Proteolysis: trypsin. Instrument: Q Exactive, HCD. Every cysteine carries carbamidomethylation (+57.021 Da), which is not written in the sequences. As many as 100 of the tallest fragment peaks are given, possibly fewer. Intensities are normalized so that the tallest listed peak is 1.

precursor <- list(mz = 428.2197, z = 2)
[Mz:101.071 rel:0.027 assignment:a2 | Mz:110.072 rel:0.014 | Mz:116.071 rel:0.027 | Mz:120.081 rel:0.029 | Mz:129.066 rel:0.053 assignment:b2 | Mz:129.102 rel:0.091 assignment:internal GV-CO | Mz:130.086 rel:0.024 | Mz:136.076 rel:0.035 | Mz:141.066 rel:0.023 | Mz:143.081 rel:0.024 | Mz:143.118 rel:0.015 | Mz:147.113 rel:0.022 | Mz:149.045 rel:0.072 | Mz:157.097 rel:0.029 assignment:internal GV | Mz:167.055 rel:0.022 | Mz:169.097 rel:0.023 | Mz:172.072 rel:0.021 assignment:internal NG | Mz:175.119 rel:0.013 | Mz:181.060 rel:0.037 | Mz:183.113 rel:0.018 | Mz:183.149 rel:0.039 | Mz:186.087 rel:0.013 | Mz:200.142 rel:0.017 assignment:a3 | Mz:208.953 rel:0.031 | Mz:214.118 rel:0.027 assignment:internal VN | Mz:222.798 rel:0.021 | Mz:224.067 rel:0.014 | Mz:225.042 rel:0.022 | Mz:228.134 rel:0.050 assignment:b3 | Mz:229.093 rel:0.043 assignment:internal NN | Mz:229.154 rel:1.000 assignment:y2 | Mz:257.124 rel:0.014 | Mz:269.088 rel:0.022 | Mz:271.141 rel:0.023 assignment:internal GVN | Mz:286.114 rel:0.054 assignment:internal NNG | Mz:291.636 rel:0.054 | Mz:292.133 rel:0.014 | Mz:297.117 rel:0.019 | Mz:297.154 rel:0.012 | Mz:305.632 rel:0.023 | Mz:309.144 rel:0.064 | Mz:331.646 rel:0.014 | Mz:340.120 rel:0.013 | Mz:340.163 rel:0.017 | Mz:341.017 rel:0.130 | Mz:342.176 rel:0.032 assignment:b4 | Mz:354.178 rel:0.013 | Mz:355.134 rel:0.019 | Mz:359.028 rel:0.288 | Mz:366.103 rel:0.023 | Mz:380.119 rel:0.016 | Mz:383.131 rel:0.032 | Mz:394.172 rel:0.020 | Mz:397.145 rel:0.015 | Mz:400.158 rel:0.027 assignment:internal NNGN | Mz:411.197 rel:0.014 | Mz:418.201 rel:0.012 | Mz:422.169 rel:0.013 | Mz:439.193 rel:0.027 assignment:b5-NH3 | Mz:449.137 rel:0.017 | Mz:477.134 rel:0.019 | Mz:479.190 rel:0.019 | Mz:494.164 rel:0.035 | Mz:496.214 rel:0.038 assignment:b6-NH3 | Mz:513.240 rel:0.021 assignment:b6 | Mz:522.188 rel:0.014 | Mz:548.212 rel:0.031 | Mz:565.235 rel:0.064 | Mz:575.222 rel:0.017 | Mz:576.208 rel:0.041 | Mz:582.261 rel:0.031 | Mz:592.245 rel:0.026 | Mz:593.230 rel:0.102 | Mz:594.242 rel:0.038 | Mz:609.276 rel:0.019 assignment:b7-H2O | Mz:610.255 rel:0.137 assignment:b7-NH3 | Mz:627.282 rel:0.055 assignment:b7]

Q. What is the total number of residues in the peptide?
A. Length: 9 residues.

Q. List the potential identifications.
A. AGVNNGNPL
Assignment confidence: probable
Close rivals: none found

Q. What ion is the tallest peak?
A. m/z 229.154 is identified as y2, representing the last 2 residues (PL), charge 1+.

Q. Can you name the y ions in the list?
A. y2.